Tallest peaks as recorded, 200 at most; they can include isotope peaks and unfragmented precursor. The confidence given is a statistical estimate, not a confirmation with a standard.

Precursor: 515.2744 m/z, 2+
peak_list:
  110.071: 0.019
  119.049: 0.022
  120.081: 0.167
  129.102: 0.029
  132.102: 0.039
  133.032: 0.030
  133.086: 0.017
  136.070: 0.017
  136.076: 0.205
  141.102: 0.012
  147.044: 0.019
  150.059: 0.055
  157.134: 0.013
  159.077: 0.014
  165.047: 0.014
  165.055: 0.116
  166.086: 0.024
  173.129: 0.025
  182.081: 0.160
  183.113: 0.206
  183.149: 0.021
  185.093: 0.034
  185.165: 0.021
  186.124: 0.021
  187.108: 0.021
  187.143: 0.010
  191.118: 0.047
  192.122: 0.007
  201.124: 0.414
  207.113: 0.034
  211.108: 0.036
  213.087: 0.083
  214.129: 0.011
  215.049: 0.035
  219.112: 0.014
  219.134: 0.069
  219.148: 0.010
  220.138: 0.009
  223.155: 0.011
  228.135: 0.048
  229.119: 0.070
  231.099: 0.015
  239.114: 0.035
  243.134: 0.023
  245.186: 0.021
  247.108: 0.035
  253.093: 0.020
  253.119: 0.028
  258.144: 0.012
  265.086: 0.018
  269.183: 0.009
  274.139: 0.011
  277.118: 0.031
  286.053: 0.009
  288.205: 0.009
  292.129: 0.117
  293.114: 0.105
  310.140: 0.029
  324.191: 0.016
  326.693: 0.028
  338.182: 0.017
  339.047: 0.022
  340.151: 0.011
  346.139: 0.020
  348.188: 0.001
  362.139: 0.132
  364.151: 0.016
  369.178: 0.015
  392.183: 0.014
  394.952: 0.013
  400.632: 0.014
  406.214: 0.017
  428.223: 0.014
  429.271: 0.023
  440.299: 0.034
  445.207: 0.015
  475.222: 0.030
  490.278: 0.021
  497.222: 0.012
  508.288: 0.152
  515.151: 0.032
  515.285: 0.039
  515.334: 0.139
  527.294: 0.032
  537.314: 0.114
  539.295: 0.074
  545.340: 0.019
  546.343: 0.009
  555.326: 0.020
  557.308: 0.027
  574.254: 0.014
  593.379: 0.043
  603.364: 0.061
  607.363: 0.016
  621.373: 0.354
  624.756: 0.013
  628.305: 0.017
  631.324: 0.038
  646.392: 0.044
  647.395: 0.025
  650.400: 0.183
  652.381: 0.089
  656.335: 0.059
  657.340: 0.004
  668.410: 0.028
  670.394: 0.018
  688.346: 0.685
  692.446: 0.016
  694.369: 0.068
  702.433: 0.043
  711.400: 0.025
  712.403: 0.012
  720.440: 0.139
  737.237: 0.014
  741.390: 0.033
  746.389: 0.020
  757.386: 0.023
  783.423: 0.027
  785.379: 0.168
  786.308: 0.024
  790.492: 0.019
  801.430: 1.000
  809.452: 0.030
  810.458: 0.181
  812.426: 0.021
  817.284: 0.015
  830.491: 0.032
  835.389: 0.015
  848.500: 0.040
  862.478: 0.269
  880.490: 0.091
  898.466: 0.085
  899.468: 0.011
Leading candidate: EVIGRLPDM
Match probability: 99%
Other candidates: n/a
Modified residues: none
Molecular formula: C44H76N12O14S
Error: +1.7 ppm
Cleavages seen: 7 of 8
Protein match: Protein O-glucosyltransferase 1 (POGLUT1, Q8NBL1)
Protein positions: 117-125
Measured neutral mass: 1028.534 Da
Order not shown by the fragments: E1-V2
Identified fragments: 801.430: y7; 688.346: y6; 201.124: a2; 862.478: b8-H2O; 650.400: b6-H2O; 362.139: y3; 537.314: b5-H2O; 880.490: b8; 213.087: int PD; 229.119: b2; 150.059: y1; 631.324: y5; 211.108: b2-H2O; 440.299: int IGRL; 185.093: int PD-CO; 475.222: y4; 668.410: b6; 783.423: y7-H2O; 555.326: b5; 265.086: y2; 324.191: b3-H2O; 214.129: int GR

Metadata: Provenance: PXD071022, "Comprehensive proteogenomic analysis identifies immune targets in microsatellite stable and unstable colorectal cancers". The sample comes from Homo sapiens. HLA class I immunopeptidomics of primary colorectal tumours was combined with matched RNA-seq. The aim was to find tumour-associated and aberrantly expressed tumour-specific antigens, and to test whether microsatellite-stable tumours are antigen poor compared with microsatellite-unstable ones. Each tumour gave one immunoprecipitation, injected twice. The sample: material: primary tumor tissue (colon); clinical group: colorectal adenocarcinoma; extract: HLA class I peptides (W6/32 immunoprecipitation). Keep in mind that nobody digested this sample with a protease before measuring it. Source instrument: Orbitrap Ascend.